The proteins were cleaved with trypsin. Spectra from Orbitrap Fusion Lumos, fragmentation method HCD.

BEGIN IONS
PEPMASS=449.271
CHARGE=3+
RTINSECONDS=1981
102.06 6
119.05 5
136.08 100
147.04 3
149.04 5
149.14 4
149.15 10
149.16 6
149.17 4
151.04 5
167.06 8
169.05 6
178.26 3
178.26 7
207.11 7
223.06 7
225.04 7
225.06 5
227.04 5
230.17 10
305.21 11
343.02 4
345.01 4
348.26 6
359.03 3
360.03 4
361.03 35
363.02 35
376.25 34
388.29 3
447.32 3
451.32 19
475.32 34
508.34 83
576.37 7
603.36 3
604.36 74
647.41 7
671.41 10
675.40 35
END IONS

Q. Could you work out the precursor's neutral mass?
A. Take the m/z, subtract 1.00728, multiply what remains by 3, and you get 1344.791 Da.

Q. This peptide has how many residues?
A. Number of residues: 7.

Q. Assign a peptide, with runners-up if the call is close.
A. (tmtpro)-AVEAYGK(tmtpro) [very high]

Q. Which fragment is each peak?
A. 136.08 -> Imm-Y; 508.34 -> y2; 604.36 -> b3; 675.40 -> b4; 475.32 -> b2; 376.25 -> b1; 451.32 -> y1; 305.21 -> tag ion; 671.41 -> y3; 647.41 -> a4; 576.37 -> a3; 348.26 -> a1; 102.06 -> Imm-E; 447.32 -> a2